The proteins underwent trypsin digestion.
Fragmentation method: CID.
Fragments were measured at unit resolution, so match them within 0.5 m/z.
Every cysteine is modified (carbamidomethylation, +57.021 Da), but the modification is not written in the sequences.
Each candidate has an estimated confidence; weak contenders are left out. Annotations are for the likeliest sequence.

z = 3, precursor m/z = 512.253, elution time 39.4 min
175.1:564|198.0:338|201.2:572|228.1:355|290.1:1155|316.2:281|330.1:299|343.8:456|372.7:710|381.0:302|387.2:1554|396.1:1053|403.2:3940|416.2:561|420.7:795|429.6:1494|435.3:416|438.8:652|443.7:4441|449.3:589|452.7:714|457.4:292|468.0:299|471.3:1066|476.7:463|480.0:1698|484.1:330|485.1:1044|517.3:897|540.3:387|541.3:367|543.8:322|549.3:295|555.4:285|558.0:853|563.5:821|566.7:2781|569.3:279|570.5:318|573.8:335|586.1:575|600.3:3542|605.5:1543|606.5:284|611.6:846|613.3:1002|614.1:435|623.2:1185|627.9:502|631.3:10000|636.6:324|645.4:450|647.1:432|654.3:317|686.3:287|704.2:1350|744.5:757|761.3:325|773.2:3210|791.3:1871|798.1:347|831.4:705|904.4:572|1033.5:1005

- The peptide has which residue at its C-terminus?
  R = arginine.

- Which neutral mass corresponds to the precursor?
  1533.737 Da, i.e. (m/z − 1.00728) × 3.

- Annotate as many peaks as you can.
  175.1 = y1+ +R; 290.1 = y2+ +D; 403.2 = y3+ +L; 631.3 = y5+ +EV; 316.2 = y5++; 744.5 = y6+ +I; 372.7 = y6++; 831.4 = y7+ +S; 416.2 = y7++; 480.0 = y8++ +Q; 654.3 = y11++ +NM[Oxidation]S; 228.1 = b2+ +VQ; 704.2 = b6+; 791.3 = b7+ +S; 396.1 = b7++; 904.4 = b8+ +I; 452.7 = b8++; 1033.5 = b9+ +E; 517.3 = b9++; 566.7 = b10++ +V; 623.2 = b11++ +L; 613.3 = y5-H2O+; 471.3 = y8-H2O++; 686.3 = b6-H2O+; 773.2 = b7-H2O+; 387.2 = b7-H2O++; 443.7 = b8-H2O++; 614.1 = y5-H2O+ iso1

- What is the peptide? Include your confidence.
  1. VQNM[Oxidation]SQSIEVLDR (0.99)

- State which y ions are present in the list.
  y1, y2, y3, y5, y6, y7, y8 and y11.

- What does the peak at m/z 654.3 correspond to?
  The ion y11++ accounts for m/z 654.3: the last 11 residues (NMSQSIEVLDR), charge 2+.